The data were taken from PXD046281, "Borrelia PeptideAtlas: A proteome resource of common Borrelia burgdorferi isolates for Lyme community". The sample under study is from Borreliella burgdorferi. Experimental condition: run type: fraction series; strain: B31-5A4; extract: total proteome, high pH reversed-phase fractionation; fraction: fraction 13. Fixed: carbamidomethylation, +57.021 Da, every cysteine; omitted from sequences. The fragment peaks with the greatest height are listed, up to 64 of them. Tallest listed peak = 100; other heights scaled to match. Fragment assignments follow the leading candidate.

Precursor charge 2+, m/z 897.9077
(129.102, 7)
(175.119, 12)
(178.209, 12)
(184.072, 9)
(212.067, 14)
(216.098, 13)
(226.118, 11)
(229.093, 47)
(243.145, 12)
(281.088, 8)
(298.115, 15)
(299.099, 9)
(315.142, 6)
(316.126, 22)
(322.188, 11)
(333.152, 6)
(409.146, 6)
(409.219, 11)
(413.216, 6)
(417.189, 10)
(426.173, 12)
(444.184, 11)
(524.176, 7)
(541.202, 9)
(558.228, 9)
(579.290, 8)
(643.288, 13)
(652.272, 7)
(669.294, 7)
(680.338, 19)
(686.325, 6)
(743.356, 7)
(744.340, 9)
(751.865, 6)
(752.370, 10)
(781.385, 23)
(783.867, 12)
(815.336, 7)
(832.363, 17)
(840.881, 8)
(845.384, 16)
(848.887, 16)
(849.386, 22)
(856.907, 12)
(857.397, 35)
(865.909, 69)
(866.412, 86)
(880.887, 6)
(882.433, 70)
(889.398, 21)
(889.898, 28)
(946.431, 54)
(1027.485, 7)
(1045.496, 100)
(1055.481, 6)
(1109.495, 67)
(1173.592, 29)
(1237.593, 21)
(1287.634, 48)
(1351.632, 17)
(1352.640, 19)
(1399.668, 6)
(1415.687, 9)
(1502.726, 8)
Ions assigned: y9-CH4SO+ = 1045.496, p-CH4SO++ 13C = 866.412, y8-CH4SO+ = 882.433, p-CH4SO++ = 865.909, y9+ = 1109.495, y8+ = 946.431, y11-CH4SO+ = 1287.634, b2+ = 229.093, y10-CH4SO+ = 1173.592, p-NH3++ 13C = 889.898, y7-CH4SO+ = 781.385, b7+ = 849.386, b3+ = 316.126, y10+ = 1237.593, p-NH3++ = 889.398, y11+ 13C = 1352.640, y6-CH4SO+ = 680.338, y11+ = 1351.632, b7-NH3+ = 832.363, y7+ = 845.384, b3-H2O+ = 298.115, b2-NH3+ = 212.067, y5+ = 643.288, y13++ = 783.867, y1+ = 175.119, b4-H2O+ = 426.173, y2+ = 322.188, b4+ = 444.184, y3+ = 409.219, y13-CH4SO++ 13C = 752.370, y6+ = 744.340, b3-NH3+ = 299.099, b5+ = 558.228, b5-NH3+ = 541.202, y12-CH4SO+ = 1415.687, y13-CH4SO+ = 1502.726, y14++ = 840.881, y5-CH4SO+ = 579.290, b6-NH3+ = 669.294, y13-CH4SO++ = 751.865, b6+ = 686.325
Sequence: NNSQNKYTTTSM[+15.9949]SFR
Estimated confidence: confident
Modifications: oxidation on M12
Calculated mass: 1793.8003 Da
Precursor mass error: +0.3 ppm
Explained intensity: 82%
Bond coverage: 13 of 14
Order not shown by the fragments: S11-M12